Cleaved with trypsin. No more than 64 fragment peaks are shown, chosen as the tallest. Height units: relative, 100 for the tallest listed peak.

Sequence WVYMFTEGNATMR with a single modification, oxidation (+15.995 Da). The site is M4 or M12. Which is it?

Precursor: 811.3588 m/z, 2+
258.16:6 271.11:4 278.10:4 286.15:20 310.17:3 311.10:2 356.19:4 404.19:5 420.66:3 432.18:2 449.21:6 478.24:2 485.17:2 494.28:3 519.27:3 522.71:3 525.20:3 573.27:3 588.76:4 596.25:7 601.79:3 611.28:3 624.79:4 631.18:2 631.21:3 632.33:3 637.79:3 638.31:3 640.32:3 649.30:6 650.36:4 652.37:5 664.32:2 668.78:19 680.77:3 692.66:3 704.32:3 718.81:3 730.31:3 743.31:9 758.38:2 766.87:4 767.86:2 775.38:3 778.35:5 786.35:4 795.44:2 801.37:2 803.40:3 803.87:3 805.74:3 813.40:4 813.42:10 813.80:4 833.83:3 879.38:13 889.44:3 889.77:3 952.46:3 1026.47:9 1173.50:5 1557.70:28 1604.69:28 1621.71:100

b5 at 743.31, y8 at 879.38 and y9 at 1026.47 can be explained by M4 but not by M12. The modification resides on M4; written in full, WVYM[Oxidation]FTEGNATMR.

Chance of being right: 0.99
Ions assigned: y4 (478.24); y6 (649.30); y7 (778.35); y8 (879.38); y9 (1026.47); y10 (1173.50); y11 2+ (668.78); b2 (286.15); b3 (449.21); b4 (596.25); b5 (743.31); a2 (258.16); precursor (1621.71); internal M[Oxidation]FTE (525.20)